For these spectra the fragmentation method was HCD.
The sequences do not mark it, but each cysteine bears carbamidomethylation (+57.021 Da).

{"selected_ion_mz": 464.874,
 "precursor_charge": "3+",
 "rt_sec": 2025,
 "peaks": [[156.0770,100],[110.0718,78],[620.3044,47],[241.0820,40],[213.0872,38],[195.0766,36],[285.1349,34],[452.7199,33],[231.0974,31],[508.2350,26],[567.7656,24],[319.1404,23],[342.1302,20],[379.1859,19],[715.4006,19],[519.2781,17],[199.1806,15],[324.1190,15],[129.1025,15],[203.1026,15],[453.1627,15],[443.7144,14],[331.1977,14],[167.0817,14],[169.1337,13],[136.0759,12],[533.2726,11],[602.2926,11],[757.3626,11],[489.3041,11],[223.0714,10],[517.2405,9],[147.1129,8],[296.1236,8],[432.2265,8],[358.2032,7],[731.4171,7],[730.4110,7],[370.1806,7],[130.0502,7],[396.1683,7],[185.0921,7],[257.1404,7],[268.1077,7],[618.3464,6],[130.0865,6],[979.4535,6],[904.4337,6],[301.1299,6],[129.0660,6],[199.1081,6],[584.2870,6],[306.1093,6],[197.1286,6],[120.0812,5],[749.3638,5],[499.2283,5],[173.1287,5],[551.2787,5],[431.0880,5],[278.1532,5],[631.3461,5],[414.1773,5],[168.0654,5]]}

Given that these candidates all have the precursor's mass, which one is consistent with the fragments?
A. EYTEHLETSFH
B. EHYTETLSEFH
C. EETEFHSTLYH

Choice C (EETEFHSTLYH).

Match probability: 99%
Peak annotations:
110.07: Imm-H
120.08: Imm-F
136.08: Imm-Y
156.08: y1
231.10: a2
241.08: b2-H2O
257.14: internal-FH-CO
285.13: internal-FH
301.13: y2-H2O
319.14: y2
342.13: b3-H2O
370.18: y6-H2O^2
379.19: y6^2
396.17: internal-EFH-H2O
414.18: internal-EFH
432.23: y3
443.71: y7-H2O^2
452.72: y7^2
508.24: y8-H2O^2
517.24: y8^2
533.27: y4
567.77: y9^2
602.29: y5-H2O
620.30: y5
757.36: y6
904.43: y7